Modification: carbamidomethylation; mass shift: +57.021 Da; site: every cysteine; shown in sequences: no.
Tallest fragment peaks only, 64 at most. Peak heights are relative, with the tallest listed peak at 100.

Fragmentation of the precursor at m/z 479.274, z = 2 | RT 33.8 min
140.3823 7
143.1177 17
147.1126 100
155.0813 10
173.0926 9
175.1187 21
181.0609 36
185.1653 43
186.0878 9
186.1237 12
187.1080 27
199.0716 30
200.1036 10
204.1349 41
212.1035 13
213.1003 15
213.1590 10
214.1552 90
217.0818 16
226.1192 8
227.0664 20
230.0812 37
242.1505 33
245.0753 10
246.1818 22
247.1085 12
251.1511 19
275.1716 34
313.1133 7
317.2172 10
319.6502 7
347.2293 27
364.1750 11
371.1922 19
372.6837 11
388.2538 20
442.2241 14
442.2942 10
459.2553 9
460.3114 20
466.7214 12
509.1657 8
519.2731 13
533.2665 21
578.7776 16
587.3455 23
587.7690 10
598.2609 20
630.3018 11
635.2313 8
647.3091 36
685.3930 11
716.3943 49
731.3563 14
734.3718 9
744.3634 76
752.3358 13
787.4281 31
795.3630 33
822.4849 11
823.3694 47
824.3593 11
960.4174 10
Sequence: K(+42.01)AEAQIAGK
Posterior probability: 0.85
Lower-ranked matches: (+42.01)-KAEAQIAGK 0.05
Molecular formula: C41H72N12O14; Calculated monoisotopic mass: 956.5291 Da; Matched intensity: 37%; Precursor neutral mass: 956.533 Da; Order not fixed by the main ion series: none
Fragment annotation for the first candidate:
143.1177 → a1
147.1126 → y1
186.1237 → y2-H2O
187.1080 → y2-NH3
204.1349 → y2
214.1552 → a2
242.1505 → b2
275.1716 → y3
371.1922 → b3
388.2538 → y4
442.2241 → b4
587.3455 → y6
716.3943 → y7
787.4281 → y8

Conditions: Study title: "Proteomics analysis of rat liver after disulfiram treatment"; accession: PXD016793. In terms of species, the sample is from Rattus norvegicus. Recorded for this sample: strain: Sprague-Dawley; material: liver; treatment: disulfiram; dose: 100 mg/kg body weight; medium: standard diet; time: 12 weeks. The protease used was trypsin. Instrument: Q Exactive, HCD.